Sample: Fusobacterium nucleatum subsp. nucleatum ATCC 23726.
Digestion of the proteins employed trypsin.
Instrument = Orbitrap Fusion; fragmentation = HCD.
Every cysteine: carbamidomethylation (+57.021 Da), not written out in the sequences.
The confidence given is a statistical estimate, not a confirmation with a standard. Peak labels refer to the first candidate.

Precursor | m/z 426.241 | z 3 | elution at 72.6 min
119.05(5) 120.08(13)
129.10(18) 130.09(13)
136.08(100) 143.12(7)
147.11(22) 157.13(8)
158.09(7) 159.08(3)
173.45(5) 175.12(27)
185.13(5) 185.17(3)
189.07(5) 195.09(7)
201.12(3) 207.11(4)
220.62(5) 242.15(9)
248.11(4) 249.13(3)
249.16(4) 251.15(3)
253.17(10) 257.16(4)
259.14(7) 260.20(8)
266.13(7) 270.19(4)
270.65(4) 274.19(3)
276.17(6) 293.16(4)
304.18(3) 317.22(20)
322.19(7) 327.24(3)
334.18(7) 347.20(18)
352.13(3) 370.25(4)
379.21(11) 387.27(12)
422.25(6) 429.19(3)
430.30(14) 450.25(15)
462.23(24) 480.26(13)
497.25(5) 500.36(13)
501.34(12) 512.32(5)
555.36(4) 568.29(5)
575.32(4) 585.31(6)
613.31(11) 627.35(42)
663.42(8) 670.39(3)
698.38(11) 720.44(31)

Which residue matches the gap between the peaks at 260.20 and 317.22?
The difference is 57.02, which corresponds to glycine (G), residue mass 57.02.

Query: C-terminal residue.
K, that is, lysine.

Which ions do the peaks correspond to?
147.11: y1; 260.20: y2; 317.22: y3; 430.30: y4; 501.34: y5; 185.13: b2; 322.19: b3; 379.21: b4; 450.25: b5; 613.31: b6; 129.10: y1-18; 130.09: y1-17; 304.18: b3-18; 157.13: a2; 422.25: a5; 585.31: a6; 242.15: int. ALG; 266.13: int. HGA; 429.19: int. HGAY; 136.08: immonium Y

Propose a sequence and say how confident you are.
ALHGAYYALGLK
Confidence: 0.99
Also possible: none in contention

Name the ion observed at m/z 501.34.
The signal at m/z 501.34 is annotated y5: the last 5 residues (ALGLK), charge 1+.